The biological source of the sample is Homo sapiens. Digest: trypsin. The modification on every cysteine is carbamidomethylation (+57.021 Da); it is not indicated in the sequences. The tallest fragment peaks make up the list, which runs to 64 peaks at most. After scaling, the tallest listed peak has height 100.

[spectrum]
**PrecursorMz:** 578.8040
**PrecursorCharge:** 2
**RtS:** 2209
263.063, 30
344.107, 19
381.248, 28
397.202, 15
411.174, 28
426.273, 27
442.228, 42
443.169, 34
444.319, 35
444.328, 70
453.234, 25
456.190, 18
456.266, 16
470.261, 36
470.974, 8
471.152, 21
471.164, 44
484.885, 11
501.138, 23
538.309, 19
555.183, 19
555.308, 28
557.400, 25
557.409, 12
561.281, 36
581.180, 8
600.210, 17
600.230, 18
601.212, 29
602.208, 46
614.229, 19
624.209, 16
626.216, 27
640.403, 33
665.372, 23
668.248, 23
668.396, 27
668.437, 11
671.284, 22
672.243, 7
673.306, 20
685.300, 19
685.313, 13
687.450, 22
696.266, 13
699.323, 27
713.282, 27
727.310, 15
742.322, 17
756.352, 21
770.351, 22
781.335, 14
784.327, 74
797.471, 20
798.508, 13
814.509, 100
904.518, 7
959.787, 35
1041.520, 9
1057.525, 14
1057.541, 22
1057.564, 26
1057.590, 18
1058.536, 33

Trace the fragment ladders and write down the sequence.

The uncharged mass of the precursor at m/z 578.8040 (2+) is 1155.593 Da.

y-ion series, C-terminus onward, starting at 19.018 (water plus a proton):
y 444.319: +425.301 = unidentified residues
y 557.400: +113.081 = L/I
y 814.509: +257.109 = possibly A + W, or E + Q (order not shown)
y 1057.525: +243.016 = Y(+79.97)
The last y ion falls 99.08 short of MH+, which corresponds to V

b-ion ladder, read starting at the N-terminus, from a single proton (1.007):
b 471.164: +470.157 = unidentified residues
b 600.210: +129.046 = E
b 713.282: +113.072 = L/I
b 784.327: +71.045 = A
From the last b ion up to MH+ less water: 354.26 = unidentified residues

Between the cleavages of b 471.164 and y 814.509, by the precursor mass: 128.07 = Q

Sequence with mass gaps: VY[+79.9663]QELA{354.26}. Mass does not tell L from I, so L stands for either.

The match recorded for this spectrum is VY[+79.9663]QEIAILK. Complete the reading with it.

354.26 = ILK (calculated 354.263)
Its calculated mass is 1155.594 Da, and the precursor gives 1155.593.

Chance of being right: 0.99
Peak identities:
- QEIA internal, 442.23
- a3, 443.17
- y4, 444.32
- b3, 471.16
- Y[+79.9663]QE internal, 501.14
- y5, 557.40
- b4, 600.21
- y6-H2O, 668.44
- a5, 685.30
- b5-NH3, 696.27
- b5, 713.28
- b6, 784.33
- y7-NH3, 797.47
- y7, 814.51
- y8, 1057.53